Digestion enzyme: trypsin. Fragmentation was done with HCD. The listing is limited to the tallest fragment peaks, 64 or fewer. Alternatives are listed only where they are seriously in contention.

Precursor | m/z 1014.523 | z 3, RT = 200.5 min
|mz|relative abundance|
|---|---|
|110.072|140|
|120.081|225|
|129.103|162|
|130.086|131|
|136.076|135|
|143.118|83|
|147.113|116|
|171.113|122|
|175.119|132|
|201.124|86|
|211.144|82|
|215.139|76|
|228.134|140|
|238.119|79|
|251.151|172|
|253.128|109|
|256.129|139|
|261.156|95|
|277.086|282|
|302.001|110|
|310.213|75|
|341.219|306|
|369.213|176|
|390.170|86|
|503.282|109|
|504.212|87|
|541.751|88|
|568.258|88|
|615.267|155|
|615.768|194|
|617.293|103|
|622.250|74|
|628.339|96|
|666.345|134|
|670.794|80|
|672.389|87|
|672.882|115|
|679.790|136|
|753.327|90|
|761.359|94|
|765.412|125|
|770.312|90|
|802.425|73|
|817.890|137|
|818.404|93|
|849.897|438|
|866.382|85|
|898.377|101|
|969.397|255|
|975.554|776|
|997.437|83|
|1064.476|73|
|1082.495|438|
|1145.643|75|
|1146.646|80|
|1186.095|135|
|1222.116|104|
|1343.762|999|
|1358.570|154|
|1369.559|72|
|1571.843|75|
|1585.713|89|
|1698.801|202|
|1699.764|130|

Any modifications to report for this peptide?
Yes; oxidation on M11.

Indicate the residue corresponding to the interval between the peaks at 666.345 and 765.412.
That is a gap of 99.067, so it matches valine (V) (residue mass 99.068).

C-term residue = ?
That is lysine (K).

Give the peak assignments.
1343.762 (y12), 975.554 (y8), 1082.495 (b10), 849.897 (b15²⁺), 341.219 (internal-LNL), 277.086 (internal-M(ox)E), 969.397 (b9), 1698.801 (b15), 615.768 (b11²⁺ 13C), 369.213 (internal-LPTG), 251.151 (b2), 129.103 (y1-H2O), 615.267 (b11²⁺), 1358.570 (b12), 228.134 (internal-LN), 110.072 (H immonium), 256.129 (internal-PTG), 679.790 (b12²⁺), 136.076 (Y immonium), 666.345 (y5), 130.086 (y1-NH3), 765.412 (y6), 171.113 (internal-GI), 147.113 (y1), 503.282 (y4), 898.377 (b8), 261.156 (y2), 770.312 (b7), 1585.713 (b14), 568.258 (b5), 541.751 (b10²⁺), 672.389 (y12²⁺), 504.212 (internal-M(ox)ELN), 390.170 (internal-IM(ox)E), 143.118 (internal-GI-CO), 211.144 (internal-LP), 1146.646 (y10 13C), 670.794 (b12-H2O²⁺), 238.119 (internal-PTG-H2O), 310.213 (internal-PIV), 1145.643 (y10), 1064.476 (b10-H2O)

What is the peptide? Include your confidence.
HLEGMSDQAIM(ox)ELNLPTGIPIVYELNK - 90%

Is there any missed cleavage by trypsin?
No missed cleavages.